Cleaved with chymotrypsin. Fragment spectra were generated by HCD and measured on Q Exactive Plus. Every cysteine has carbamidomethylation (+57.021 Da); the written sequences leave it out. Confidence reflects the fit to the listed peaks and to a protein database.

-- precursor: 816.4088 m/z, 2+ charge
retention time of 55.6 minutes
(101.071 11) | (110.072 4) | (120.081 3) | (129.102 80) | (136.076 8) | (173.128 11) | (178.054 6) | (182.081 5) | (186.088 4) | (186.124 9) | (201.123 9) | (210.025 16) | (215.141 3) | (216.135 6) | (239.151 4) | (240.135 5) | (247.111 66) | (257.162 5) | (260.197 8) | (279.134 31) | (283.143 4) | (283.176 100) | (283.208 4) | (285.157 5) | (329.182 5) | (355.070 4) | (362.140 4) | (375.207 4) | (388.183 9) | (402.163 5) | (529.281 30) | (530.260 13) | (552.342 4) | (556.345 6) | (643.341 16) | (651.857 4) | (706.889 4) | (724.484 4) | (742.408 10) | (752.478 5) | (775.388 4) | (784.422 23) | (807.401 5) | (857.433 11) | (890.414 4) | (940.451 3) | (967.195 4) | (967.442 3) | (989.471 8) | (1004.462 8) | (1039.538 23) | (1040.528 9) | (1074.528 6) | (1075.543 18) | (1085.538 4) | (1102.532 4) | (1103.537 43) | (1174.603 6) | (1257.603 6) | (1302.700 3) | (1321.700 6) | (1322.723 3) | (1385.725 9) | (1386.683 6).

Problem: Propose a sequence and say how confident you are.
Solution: KSGDAAIVDM(ox)VPGKPM
Est. probability: 0.99

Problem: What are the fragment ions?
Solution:
  216.135 b2
  247.111 y2
  283.176 internal PGK
  362.140 internal VDM(ox)
  375.207 y3
  388.183 b4
  529.281 y5
  530.260 b6
  643.341 b7
  742.408 b8
  775.388 y7
  807.401 parent-H2O 2+
  857.433 b9
  890.414 y8
  989.471 y9
  1004.462 b10
  1039.538 b11-CH4SO
  1075.543 a11
  1085.538 b11-H2O
  1103.537 b11
  1257.603 b13
  1385.725 b14

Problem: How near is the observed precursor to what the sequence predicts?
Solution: That is an error of -1.7 ppm, since the calculated m/z is 816.4102.

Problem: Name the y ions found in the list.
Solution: y2, y3, y5, y7, y8 and y9.

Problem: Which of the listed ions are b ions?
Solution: b2, b4, b6, b7, b8, b9, b10, b11, b13 and b14.

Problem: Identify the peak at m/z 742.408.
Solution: m/z 742.408 is b8: the first 8 residues (KSGDAAIV), charge 1+.